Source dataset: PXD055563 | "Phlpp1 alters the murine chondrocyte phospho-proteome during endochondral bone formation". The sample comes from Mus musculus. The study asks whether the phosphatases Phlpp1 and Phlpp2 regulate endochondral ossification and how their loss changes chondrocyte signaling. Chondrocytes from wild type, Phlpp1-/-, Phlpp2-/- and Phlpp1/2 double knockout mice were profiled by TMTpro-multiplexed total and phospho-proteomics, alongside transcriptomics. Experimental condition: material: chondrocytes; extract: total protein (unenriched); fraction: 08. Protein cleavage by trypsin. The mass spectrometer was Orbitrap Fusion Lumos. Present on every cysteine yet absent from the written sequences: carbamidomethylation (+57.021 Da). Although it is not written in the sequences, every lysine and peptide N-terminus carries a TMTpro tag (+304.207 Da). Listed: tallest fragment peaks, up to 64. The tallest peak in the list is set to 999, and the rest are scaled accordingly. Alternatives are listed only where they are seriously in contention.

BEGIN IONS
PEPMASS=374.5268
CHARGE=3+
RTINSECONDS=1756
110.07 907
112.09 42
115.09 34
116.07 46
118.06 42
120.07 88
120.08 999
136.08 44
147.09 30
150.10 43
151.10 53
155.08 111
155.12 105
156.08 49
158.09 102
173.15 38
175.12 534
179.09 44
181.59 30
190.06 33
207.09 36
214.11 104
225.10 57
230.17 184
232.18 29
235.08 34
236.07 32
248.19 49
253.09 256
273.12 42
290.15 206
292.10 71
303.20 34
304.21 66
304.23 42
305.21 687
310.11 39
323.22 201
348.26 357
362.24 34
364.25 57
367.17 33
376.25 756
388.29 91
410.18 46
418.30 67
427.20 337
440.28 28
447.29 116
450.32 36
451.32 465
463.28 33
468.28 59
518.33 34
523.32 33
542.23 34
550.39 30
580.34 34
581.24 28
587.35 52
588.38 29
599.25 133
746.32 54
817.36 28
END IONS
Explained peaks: 110.07 [immonium H], 112.09 [immonium R-NH3], 120.08 [immonium F], 158.09 [y1-NH3], 175.12 [y1], 214.11 [y3++], 225.10 [internal-DH-CO], 253.09 [internal-DH], 273.12 [y2-NH3], 290.15 [y2], 305.21 [tag ion], 310.11 [internal-GDH], 348.26 [a1], 376.25 [b1], 410.18 [y3-NH3], 427.20 [y3], 523.32 [b2], 542.23 [y4], 580.34 [b3], 581.24 [y5-H2O], 599.25 [y5], 746.32 [y6]
Putative peptide: AFGDHDR 99%
Calculated monoisotopic mass: 1120.5586 Da | Mass error: -0.0 ppm | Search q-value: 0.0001 | Protein: Peptidyl-glycine alpha-amidating monooxygenase (Pam, P97467) | Residues: 900-906 | Protein's organism: Mus musculus | Residues the ladder does not order: none